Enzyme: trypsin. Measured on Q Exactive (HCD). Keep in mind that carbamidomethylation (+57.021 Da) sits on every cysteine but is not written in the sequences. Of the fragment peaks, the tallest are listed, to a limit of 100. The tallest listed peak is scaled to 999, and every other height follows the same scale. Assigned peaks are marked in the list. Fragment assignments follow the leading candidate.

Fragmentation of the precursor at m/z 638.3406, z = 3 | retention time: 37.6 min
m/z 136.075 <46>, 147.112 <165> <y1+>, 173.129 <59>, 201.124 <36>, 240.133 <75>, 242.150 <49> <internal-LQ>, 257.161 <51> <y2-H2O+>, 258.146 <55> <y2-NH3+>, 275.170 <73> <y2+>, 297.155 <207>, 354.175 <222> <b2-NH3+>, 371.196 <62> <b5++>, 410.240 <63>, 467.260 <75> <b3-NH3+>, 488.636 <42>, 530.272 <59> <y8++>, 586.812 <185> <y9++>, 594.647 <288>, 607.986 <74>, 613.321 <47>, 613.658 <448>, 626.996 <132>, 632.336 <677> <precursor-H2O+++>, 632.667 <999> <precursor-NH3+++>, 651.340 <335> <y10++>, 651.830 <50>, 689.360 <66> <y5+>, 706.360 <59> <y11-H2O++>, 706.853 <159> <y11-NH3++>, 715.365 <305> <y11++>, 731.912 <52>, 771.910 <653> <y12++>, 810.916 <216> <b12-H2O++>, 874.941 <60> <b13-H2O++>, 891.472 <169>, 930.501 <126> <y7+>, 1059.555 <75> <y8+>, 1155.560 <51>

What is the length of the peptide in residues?
The peptide is 14 residues long.

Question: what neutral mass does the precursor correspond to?
M = (m/z − 1.00728) × 3 = 1912.000 Da.

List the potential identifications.
QK(gg)LQELELQREEQK [0.99]